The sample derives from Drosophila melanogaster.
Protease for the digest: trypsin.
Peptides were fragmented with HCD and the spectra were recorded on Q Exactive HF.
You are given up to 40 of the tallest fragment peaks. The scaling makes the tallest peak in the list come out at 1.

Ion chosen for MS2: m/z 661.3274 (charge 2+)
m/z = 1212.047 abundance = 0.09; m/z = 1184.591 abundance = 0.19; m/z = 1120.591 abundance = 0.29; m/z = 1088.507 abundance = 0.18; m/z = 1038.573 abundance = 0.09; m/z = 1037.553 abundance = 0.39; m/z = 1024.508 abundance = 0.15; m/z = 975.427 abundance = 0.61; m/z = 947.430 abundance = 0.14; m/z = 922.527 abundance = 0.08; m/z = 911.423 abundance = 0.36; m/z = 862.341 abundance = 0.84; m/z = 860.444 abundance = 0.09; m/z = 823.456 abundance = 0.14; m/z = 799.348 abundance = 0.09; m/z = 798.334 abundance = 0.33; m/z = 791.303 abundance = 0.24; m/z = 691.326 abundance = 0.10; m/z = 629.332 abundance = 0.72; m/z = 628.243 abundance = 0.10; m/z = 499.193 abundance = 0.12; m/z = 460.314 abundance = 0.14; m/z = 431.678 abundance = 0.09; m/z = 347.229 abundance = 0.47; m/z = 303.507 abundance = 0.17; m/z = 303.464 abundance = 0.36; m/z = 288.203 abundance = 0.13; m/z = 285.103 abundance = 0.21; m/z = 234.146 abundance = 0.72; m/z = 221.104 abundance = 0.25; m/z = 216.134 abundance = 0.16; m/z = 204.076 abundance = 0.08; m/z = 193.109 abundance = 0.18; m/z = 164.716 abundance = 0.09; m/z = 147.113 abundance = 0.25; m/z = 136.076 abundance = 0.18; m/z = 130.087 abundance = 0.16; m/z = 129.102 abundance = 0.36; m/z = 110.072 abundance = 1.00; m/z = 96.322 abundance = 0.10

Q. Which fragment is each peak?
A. 147.113: y1, 234.146: y2, 347.229: y3, 460.314: y4, 823.456: y7, 922.527: y8, 1037.553: y9, 1184.591: y10, 285.103: b2, 499.193: b4, 628.243: b5, 791.303: b6, 862.341: b7, 431.678: b7^2, 975.427: b8, 1088.507: b9, 129.102: y1-18, 130.087: y1-17, 216.134: y2-18, 1120.591: y10-64, 221.104: b2-64, 911.423: b8-64, 1024.508: b9-64, 947.430: a8, 629.332: prec-64^2, 110.072: imm(H), 136.076: imm(Y)

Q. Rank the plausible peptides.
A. HM(ox)DVEYAILSK - 90% / HM(ox)DVEYALLSK - 5%

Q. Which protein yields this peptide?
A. Gamma-soluble NSF attachment protein (gammaSnap1, Q9U6R9), residues 261 to 271 (not unique: other genes encoding it, 1).

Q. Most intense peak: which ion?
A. The signal at m/z 110.072 is annotated imm(H): the immonium ion of histidine.